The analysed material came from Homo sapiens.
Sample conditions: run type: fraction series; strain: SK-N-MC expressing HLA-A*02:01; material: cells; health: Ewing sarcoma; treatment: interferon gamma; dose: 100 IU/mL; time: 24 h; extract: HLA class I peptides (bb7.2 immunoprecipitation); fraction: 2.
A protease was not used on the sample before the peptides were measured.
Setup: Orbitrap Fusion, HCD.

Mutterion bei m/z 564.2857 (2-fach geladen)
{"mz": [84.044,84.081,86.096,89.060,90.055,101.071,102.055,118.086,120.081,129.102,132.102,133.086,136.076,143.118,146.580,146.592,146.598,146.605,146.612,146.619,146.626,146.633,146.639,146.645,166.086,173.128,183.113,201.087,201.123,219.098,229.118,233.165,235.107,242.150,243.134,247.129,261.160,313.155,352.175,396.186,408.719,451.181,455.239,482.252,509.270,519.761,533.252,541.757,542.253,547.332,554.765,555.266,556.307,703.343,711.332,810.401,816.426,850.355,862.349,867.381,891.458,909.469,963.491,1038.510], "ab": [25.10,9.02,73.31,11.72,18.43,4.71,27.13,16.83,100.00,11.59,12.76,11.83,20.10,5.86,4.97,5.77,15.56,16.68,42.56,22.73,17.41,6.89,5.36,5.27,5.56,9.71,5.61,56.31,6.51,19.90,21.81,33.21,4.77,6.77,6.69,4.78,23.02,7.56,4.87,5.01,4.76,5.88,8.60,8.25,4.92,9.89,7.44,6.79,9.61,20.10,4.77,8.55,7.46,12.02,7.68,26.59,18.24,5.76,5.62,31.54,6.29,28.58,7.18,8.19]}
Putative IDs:
1) FLYATDVVEA [0.99]
Modified residues: none; Molecular formula: C53H78N10O17; Monoisotopic mass: 1126.5546 Da; Error: +2.0 ppm; Matched intensity: 52%; Cleavages seen: 5 of 9; Protein's organism: Homo sapiens; Residues whose order the peaks leave open: F1-L2, Y3-D6
Matched peaks: y1 90.055, y2 219.098, b2 261.160, b6 711.332, b7 810.401, b8 909.469, b9 1038.510, y2-18 201.087, b8-18 891.458, a2 233.165, internal VE-28 201.123, internal VE 229.118, internal YA 235.107, internal YATD 451.181, imm. E-18 84.044, imm. L/I 86.096, imm. E 102.055, imm. F 120.081, imm. Y 136.076